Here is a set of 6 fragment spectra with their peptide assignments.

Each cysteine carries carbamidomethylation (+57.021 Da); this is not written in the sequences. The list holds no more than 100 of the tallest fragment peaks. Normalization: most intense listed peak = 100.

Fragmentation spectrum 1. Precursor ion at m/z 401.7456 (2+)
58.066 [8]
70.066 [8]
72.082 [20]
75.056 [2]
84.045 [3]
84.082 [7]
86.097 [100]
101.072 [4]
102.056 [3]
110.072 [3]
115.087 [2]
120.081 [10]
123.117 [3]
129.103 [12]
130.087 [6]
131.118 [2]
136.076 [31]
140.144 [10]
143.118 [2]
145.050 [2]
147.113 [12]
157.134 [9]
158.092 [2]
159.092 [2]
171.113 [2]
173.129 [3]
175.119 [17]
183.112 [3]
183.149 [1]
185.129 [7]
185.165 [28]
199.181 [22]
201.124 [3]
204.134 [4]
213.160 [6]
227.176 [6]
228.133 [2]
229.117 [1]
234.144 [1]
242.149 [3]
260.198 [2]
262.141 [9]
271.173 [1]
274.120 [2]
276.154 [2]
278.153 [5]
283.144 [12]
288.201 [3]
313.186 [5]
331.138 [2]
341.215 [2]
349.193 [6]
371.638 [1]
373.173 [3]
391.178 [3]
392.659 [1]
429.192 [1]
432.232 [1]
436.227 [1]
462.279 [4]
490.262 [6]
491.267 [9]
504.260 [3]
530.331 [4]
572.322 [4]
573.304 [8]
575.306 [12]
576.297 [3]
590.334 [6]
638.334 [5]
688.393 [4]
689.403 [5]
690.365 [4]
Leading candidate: LVQLAMK
Estimated confidence: confident, 99%
Assigned peaks: 72.082 [imm. V] | 84.045 [imm. Q-NH3] | 84.082 [imm. K-NH3] | 86.097 [imm. L/I] | 101.072 [imm. Q] | 129.103 [y1-H2O] | 130.087 [y1-NH3] | 147.113 [y1] | 157.134 [internal LA-CO] | 185.129 [internal LA] | 185.165 [a2] | 213.160 [b2] | 228.133 [internal VQ] | 242.149 [internal QL] | 278.153 [y2] | 313.186 [internal QLA] | 341.215 [b3] | 349.193 [y3] | 462.279 [y4] | 573.304 [y5-NH3] | 590.334 [y5] | 689.403 [y6]

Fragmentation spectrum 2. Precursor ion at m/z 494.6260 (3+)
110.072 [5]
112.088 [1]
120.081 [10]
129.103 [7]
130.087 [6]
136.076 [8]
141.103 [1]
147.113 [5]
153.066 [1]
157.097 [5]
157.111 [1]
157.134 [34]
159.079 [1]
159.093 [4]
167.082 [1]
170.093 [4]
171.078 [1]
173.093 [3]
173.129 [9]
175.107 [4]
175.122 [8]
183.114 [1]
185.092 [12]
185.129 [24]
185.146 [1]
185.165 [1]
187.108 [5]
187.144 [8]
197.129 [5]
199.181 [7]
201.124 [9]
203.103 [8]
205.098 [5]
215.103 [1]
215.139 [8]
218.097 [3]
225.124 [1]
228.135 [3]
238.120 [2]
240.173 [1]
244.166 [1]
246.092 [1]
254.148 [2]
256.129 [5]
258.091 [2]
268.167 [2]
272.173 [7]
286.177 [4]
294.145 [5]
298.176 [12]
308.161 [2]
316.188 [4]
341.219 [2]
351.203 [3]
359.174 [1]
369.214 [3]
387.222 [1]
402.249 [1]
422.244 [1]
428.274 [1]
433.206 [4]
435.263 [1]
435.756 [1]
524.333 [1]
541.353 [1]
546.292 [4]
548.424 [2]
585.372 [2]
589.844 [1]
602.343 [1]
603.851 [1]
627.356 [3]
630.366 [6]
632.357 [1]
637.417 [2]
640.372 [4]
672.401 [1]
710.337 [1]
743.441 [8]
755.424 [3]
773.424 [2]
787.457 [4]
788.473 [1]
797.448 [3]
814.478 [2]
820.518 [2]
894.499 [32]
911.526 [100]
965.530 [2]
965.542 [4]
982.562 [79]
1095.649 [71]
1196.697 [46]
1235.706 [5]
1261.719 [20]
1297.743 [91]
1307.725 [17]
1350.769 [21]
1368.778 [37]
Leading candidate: LATTLAPCILRPR
Estimated confidence: confident, 99%
Assigned peaks: 112.088 [imm. R-NH3] | 157.134 [a2] | 173.093 [internal AT] | 175.107 [internal TT-CO] | 175.122 [y1] | 185.092 [internal TT-H2O] | 185.129 [b2] | 187.144 [internal TL-CO] | 197.129 [internal TL-H2O] | 203.103 [internal TT] | 215.139 [internal TL] | 258.091 [internal PC] | 268.167 [b3-H2O] | 272.173 [y2] | 286.177 [b3] | 298.176 [internal TTL-H2O] | 316.188 [internal TTL] | 369.214 [b4-H2O] | 387.222 [b4] | 428.274 [y3] | 524.333 [y4-NH3] | 541.353 [y4] | 589.844 [y10-H2O^2] | 637.417 [y5-NH3] | 640.372 [y11-H2O^2] | 797.448 [y6-NH3] | 814.478 [y6] | 894.499 [y7-NH3] | 911.526 [y7] | 965.530 [y8-NH3] | 982.562 [y8] | 1095.649 [y9] | 1196.697 [y10] | 1297.743 [y11] | 1350.769 [y12-H2O] | 1368.778 [y12]

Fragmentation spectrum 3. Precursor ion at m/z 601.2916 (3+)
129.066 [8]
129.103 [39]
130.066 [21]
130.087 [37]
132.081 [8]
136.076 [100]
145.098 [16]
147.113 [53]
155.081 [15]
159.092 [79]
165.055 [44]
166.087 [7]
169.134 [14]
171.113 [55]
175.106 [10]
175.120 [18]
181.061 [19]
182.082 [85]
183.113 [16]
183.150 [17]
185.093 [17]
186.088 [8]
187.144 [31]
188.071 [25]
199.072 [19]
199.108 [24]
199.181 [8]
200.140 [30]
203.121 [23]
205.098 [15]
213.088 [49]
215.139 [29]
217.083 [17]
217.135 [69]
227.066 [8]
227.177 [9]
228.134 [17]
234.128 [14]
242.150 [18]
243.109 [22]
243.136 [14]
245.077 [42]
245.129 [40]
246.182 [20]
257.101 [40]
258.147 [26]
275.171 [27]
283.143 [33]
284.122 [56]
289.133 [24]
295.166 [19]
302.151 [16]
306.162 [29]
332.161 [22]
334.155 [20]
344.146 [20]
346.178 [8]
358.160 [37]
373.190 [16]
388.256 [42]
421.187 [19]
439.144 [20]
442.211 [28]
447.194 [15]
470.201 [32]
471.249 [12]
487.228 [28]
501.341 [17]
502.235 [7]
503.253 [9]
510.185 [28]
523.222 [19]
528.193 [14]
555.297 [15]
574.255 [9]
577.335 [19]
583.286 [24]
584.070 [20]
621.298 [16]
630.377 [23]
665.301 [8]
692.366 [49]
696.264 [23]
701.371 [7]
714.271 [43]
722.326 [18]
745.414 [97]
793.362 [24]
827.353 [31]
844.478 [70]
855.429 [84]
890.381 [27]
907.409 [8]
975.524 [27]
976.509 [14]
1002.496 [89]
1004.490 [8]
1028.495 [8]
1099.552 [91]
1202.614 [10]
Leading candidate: EDPDAWLMVDEILQK
Estimated confidence: confident, 99%
Assigned peaks: 129.103 [y1-H2O] | 130.087 [y1-NH3] | 147.113 [y1] | 159.092 [imm. W] | 217.083 [a2] | 227.066 [b2-H2O] | 245.077 [b2] | 258.147 [y2-NH3] | 275.171 [y2] | 284.122 [internal PDA] | 344.146 [internal VDE] | 358.160 [internal DEI] | 388.256 [y3] | 439.144 [b4-H2O] | 470.201 [internal PDAW] | 471.249 [internal DEIL] | 501.341 [y4] | 510.185 [b5-H2O] | 528.193 [b5] | 583.286 [internal PDAWL] | 630.377 [y5] | 696.264 [b6-H2O] | 714.271 [b6] | 745.414 [y6] | 827.353 [b7] | 844.478 [y7] | 975.524 [y8]

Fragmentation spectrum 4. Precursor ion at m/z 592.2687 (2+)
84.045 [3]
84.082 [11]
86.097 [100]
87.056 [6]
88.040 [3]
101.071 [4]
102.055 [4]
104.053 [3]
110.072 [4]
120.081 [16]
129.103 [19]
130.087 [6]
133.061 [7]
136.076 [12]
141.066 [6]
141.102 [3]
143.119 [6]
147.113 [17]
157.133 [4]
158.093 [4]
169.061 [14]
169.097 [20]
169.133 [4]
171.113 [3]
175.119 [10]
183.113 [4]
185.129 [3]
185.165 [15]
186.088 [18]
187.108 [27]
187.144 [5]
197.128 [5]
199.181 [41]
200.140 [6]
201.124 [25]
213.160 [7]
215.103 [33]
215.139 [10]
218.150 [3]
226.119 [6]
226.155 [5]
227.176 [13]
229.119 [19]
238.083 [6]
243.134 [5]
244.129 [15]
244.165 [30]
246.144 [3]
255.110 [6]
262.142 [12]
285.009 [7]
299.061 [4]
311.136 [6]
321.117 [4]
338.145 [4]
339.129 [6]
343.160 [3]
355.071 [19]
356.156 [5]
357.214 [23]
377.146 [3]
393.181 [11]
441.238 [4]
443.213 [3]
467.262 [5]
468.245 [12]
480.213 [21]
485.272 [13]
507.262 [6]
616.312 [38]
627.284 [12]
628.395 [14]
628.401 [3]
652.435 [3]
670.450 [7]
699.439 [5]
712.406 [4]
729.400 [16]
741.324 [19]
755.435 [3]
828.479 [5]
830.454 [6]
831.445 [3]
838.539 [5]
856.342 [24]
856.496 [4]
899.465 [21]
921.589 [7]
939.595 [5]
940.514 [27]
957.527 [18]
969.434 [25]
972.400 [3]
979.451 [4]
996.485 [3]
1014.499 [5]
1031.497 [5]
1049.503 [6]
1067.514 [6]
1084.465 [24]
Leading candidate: VDLDNFSMDK
Estimated confidence: confident, 99%
Assigned peaks: 84.082 [imm. K-NH3] | 86.097 [imm. L/I] | 87.056 [imm. N] | 88.040 [imm. D] | 104.053 [imm. M] | 120.081 [imm. F] | 129.103 [y1-H2O] | 130.087 [y1-NH3] | 147.113 [y1] | 187.108 [a2] | 215.103 [b2] | 244.129 [y2-H2O] | 262.142 [y2] | 343.160 [internal LDN] | 377.146 [internal DNF] | 393.181 [y3] | 443.213 [b4] | 480.213 [y4] | 627.284 [y5] | 741.324 [y6] | 969.434 [y8] | 1084.465 [y9]

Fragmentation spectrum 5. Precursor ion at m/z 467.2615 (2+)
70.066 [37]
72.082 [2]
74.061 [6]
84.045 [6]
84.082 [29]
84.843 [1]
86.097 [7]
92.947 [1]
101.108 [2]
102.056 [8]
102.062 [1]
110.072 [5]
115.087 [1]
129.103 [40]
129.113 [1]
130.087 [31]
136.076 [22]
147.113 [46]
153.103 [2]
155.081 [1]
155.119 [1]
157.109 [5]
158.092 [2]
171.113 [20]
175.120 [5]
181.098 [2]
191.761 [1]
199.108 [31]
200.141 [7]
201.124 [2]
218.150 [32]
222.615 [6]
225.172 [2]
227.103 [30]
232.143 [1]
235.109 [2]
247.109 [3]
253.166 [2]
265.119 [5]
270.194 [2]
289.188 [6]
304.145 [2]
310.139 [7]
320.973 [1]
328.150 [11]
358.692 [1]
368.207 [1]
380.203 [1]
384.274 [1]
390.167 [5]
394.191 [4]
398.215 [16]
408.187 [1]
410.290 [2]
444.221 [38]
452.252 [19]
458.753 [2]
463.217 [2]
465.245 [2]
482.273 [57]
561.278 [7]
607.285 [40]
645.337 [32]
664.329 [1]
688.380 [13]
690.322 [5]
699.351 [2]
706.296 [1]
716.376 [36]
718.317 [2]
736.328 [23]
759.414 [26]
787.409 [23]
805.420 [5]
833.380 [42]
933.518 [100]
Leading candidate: RLPDYAAK
Estimated confidence: confident, 99%
Assigned peaks: 70.066 [imm. P] | 84.082 [imm. K-NH3] | 86.097 [imm. L/I] | 101.108 [imm. K] | 129.103 [y1-H2O] | 129.113 [a1] | 130.087 [y1-NH3] | 136.076 [imm. Y] | 147.113 [y1] | 200.141 [y2-H2O] | 201.124 [y2-NH3] | 218.150 [y2] | 235.109 [internal YA] | 253.166 [b2-NH3] | 270.194 [b2] | 289.188 [y3] | 358.692 [b6^2] | 380.203 [y7-H2O^2] | 452.252 [y4] | 458.753 [parent-NH3^2] | 465.245 [b4-NH3] | 482.273 [b4] | 645.337 [b5] | 664.329 [y6] | 688.380 [a6] | 699.351 [b6-NH3] | 716.376 [b6] | 759.414 [a7] | 787.409 [b7] | 933.518 [parent]

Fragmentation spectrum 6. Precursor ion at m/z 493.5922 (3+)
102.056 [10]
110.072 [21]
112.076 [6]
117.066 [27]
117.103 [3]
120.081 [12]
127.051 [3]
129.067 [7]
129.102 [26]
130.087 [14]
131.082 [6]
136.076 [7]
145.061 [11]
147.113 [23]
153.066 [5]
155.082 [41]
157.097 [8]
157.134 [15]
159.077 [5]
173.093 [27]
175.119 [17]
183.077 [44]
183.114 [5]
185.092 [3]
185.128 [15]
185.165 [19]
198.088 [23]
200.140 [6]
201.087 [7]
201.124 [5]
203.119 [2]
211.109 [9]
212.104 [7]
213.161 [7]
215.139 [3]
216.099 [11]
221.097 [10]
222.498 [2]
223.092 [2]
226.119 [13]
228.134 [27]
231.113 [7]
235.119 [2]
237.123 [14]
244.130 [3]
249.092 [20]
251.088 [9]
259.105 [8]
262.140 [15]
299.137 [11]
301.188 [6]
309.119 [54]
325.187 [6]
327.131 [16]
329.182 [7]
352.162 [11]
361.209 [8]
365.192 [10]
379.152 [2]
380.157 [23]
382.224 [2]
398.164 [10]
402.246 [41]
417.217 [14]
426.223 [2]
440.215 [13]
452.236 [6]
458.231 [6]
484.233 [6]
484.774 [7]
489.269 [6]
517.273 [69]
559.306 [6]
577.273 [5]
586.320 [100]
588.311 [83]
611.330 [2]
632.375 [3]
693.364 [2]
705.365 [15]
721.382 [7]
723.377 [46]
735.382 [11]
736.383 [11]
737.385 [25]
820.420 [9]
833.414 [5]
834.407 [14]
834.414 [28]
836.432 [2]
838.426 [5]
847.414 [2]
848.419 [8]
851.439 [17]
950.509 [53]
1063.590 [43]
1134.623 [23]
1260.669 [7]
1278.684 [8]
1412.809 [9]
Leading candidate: EAGSALVQHPQVDK
Estimated confidence: confident, 99%
Assigned peaks: 102.056 [a1] | 110.072 [imm. H] | 129.102 [y1-H2O] | 130.087 [y1-NH3] | 147.113 [y1] | 173.093 [a2] | 183.077 [b2-H2O] | 198.088 [internal AGS-H2O] | 201.087 [b2] | 216.099 [internal AGS] | 244.130 [y2-H2O] | 262.140 [y2] | 325.187 [internal PQV] | 327.131 [b4-H2O] | 329.182 [internal GSAL] | 361.209 [y3] | 365.192 [internal VQH] | 398.164 [b5-H2O] | 417.217 [y7-H2O^2] | 426.223 [y7^2] | 440.215 [internal PQVD] | 489.269 [y4] | 559.306 [y10-NH3^2] | 586.320 [y5] | 611.330 [y11^2] | 705.365 [y6-H2O] | 723.377 [y6] | 834.407 [y7-NH3] | 851.439 [y7] | 950.509 [y8] | 1063.590 [y9] | 1134.623 [y10] | 1260.669 [y12-H2O] | 1278.684 [y12]

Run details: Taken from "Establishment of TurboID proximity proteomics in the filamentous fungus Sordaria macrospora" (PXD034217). Sample organism: Sordaria macrospora. The proteins were cleaved with trypsin. Spectrometer: Q Exactive HF. Peaks come from MaxQuant's processed lists, in which most multiply charged fragments are given as 1+.